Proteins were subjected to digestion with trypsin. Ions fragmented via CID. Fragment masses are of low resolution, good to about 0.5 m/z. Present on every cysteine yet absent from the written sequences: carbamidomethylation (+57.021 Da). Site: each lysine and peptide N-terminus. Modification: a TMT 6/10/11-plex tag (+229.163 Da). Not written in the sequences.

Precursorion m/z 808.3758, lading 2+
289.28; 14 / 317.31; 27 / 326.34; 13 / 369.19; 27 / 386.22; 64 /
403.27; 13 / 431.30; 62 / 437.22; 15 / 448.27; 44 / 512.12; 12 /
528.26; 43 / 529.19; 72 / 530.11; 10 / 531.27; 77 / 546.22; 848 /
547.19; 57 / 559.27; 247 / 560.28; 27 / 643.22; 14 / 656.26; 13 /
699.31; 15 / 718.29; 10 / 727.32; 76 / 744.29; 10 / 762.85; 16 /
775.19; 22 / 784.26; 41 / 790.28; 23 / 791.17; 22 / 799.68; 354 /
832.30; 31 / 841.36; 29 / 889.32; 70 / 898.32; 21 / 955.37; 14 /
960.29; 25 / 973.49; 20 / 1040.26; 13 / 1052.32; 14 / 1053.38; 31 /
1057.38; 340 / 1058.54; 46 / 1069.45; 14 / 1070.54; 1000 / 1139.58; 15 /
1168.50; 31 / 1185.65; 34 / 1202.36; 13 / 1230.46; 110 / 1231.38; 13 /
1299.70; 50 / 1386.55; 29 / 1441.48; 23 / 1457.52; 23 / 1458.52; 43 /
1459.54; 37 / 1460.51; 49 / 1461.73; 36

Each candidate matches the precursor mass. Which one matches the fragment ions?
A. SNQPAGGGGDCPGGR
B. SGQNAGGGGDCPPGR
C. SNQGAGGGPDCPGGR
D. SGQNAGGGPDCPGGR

Select A (SNQPAGGGGDCPGGR).

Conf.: 99%
Fragment matches: 386.22 -> y4, 546.22 -> y5, 775.19 -> y8, 832.30 -> y9, 889.32 -> y10, 960.29 -> y11, 1057.38 -> y12, 1185.65 -> y13, 317.31 -> b1, 431.30 -> b2, 559.27 -> b3, 727.32 -> b5, 784.26 -> b6, 841.36 -> b7, 898.32 -> b8, 1070.54 -> b10, 1230.46 -> b11, 1441.48 -> b14, 369.19 -> y4-NH3, 528.26 -> y5-H2O, 1168.50 -> y13-NH3, 1053.38 -> b10-NH3, 531.27 -> a3, 799.68 -> precursor-H2O(2+), 547.19 -> y5 iso1, 560.28 -> b3 iso1, 1058.54 -> y12 iso1, 1231.38 -> b11 iso1